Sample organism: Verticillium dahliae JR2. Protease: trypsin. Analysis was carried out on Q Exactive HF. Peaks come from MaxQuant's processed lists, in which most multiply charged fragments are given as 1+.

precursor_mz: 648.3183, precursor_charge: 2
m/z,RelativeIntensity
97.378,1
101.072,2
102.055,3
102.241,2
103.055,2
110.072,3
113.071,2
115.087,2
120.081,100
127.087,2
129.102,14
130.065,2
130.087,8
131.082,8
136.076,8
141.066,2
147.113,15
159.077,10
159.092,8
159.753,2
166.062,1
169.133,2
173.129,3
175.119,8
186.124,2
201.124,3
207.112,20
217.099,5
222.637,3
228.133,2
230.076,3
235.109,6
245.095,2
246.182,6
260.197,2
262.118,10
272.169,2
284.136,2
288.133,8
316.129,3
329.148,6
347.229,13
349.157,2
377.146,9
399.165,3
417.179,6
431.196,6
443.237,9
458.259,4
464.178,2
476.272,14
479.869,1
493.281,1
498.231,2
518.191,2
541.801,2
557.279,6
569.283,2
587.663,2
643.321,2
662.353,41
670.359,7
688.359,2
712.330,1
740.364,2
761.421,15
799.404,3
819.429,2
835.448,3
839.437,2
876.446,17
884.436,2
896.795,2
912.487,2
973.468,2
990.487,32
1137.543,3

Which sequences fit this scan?
* ASFNDVWETVK	confident

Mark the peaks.
mz,ion
102.055,imm. E
120.081,imm. F
129.102,y1-18
130.087,y1-17
131.082,a2
141.066,b2-18
147.113,y1
159.077,b2
159.092,imm. W
173.129,int. TV-28
201.124,int. TV
207.112,int. SF-28
217.099,int. SF-18
230.076,int. ND
235.109,int. SF
246.182,y2
262.118,int. FN
288.133,b3-18
316.129,int. WE
329.148,int. NDV
347.229,y3
377.146,int. FND
399.165,int. WET-18
417.179,int. WET
458.259,y4-18
464.178,int. SFND
476.272,y4
518.191,b5-17
569.283,y9^2
662.353,y5
761.421,y6
876.446,y7
973.468,y8-17
990.487,y8

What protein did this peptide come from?
DUF2433 domain-containing protein (BJF96_g2724, A0AA44WQA3), residues 295 to 305.

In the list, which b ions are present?
b2.